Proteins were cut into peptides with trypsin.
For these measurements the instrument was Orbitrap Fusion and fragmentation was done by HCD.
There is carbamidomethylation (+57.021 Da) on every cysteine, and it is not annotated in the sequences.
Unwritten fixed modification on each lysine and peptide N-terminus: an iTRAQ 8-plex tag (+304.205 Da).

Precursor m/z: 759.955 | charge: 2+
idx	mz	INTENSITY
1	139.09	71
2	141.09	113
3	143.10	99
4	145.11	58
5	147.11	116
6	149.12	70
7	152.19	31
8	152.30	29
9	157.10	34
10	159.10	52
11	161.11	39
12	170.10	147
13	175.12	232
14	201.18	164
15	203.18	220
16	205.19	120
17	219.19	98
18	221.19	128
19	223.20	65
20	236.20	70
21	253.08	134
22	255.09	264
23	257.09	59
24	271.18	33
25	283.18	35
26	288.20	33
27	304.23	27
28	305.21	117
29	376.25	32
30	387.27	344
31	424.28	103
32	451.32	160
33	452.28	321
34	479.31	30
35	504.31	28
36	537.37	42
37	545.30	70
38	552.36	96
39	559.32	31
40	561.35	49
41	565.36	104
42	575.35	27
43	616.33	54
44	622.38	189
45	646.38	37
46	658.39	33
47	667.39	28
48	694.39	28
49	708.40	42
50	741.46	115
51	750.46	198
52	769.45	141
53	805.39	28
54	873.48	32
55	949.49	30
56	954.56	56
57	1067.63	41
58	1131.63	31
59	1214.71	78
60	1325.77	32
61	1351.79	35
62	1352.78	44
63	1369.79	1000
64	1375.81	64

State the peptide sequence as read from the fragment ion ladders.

The precursor ion at m/z 759.955 carries charge 2+, so its neutral mass is 1517.895 Da.

y ladder, read from the C-terminal end, beginning with water plus a proton (19.018):
y1 451.32: +432.30 = K(+304.21)
y2 552.36: +101.04 = T
y4 750.46: +198.10 = a gap consistent with P + T
y6 954.56: +204.10 = a gap consistent with F + G
y7 1067.63: +113.07 = L/I
Delta mass, final y ion to intact peptide (MH+): 451.27 = F with the terminal +304.21

Beginning at a proton (1.007), read the b ions from the N-terminus:
b1 452.28: +451.27 = F with the terminal +304.21
b2 565.36: +113.08 = L/I
b3 622.38: +57.02 = G
b4 769.45: +147.07 = F

The steps fix FLGF[gap 198.10]TK, where a mass stands for residues that they leave open. L stands for leucine or isoleucine, which have the same mass.

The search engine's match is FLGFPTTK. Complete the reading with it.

PT weighs 198.100, for the gap of 198.10.
Peptide mass: 1517.907 Da (calculated).

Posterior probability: 0.99
Peaks accounted for: 451.32 y1+, 552.36 y2+, 750.46 y4+, 954.56 y6+, 1067.63 y7+, 452.28 b1+, 565.36 b2+, 622.38 b3+, 769.45 b4+, 424.28 a1+, 537.37 a2+, 741.46 a4+